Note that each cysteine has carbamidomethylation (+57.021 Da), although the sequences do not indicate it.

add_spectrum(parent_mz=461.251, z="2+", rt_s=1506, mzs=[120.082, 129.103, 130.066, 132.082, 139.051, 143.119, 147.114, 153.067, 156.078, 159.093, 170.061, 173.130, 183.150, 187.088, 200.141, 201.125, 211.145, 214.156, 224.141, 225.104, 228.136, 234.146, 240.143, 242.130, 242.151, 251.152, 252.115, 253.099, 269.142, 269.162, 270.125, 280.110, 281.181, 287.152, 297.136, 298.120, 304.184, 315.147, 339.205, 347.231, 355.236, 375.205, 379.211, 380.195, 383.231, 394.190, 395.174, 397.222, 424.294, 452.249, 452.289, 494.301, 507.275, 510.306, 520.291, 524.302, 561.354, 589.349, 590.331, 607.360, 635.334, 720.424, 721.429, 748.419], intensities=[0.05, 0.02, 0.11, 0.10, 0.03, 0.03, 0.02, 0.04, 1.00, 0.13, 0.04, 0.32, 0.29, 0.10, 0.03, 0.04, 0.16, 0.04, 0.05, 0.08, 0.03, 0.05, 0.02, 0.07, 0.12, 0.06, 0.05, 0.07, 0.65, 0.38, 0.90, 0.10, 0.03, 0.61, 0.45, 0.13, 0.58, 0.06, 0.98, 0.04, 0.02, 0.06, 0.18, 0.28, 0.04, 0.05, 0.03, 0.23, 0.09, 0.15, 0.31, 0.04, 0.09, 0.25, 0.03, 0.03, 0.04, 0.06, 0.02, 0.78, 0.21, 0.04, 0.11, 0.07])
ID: QWPIQLH
Match confidence: 0.99
Calculated mass: 920.4868 Da | Matched intensity: 68% | Bonds covered: 5 of 6 | Protein match: 4Fe-4S ferredoxin (KsCSTR_40350, Q1Q7P0) | Precursor neutral mass: 920.487 Da | Order not fixed by the main ion series: Q1-W2
Assigned peaks: y1 at 156.08 | imm(W) at 159.09 | internal PI-CO at 183.15 | internal PI at 211.15 | internal IQ-CO at 214.16 | internal IQ at 242.15 | y2-H2O at 251.15 | y2 at 269.16 | a2 at 287.15 | b2-H2O at 297.14 | b2-NH3 at 298.12 | y5++ at 304.18 | b2 at 315.15 | internal PIQ at 339.21 | internal IQL at 355.24 | y3-H2O at 379.21 | y3-NH3 at 380.20 | b3-H2O at 394.19 | b3-NH3 at 395.17 | y3 at 397.22 | parent-H2O++ at 452.25 | internal PIQL at 452.29 | b4-H2O at 507.28 | y4 at 510.31 | y5-NH3 at 590.33 | y5 at 607.36 | b5-H2O at 635.33 | b6-H2O at 748.42

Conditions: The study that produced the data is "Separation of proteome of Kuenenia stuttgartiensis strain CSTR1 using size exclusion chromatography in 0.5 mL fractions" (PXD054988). This sample is of Candidatus Kuenenia stuttgartensis origin. Sample details: run type: fraction series; strain: CSTR1; material: cell extract; extract: size exclusion fraction F3 (0.5 mL); fraction: F3. Protease: trypsin. Mass spectrometer Orbitrap Fusion, fragmentation HCD.